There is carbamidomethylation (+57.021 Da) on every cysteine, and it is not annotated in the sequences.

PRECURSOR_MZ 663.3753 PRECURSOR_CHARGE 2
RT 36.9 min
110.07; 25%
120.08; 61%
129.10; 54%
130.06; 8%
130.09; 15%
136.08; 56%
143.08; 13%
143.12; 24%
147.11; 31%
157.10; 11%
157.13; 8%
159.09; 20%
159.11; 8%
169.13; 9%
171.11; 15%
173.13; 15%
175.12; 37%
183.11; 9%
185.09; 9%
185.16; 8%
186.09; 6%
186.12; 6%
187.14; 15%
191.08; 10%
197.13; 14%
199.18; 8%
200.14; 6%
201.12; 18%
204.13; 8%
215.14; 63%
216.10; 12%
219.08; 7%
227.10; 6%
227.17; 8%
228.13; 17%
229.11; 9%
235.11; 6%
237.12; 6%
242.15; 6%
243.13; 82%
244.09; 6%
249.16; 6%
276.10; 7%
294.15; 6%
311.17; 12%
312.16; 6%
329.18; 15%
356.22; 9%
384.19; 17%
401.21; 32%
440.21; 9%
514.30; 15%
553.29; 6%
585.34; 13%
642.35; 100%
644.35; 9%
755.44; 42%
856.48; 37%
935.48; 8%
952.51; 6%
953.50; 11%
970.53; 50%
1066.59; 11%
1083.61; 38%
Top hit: LELNTLGALPER [99%]
Modified residues: none; Bonds covered: 9 of 11; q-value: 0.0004
Peak labels:
ion	m/z
y1	175.12
y3	401.21
y4	514.30
y5	585.34
y6	642.35
y7	755.44
y8	856.48
y9	970.53
y10	1083.61
b2	243.13
b3	356.22
y3-17	384.19
y9-18	952.51
y9-17	953.50
y10-17	1066.59
b5-18	553.29
a2	215.14
internal LG-28	143.12
internal LG	171.11
internal LN-28	200.14
internal NT	216.10
internal PE	227.10
internal LN	228.13
internal LGA	242.15
internal LNT-18	311.17
internal LNT	329.18

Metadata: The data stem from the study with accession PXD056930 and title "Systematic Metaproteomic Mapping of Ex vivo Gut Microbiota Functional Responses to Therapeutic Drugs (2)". Recorded for this sample: organism: human gut metagenome; material: feces (ex vivo cultured gut microbiota). Digestion: trypsin. Spectra from Orbitrap Exploris 480, fragmentation method HCD.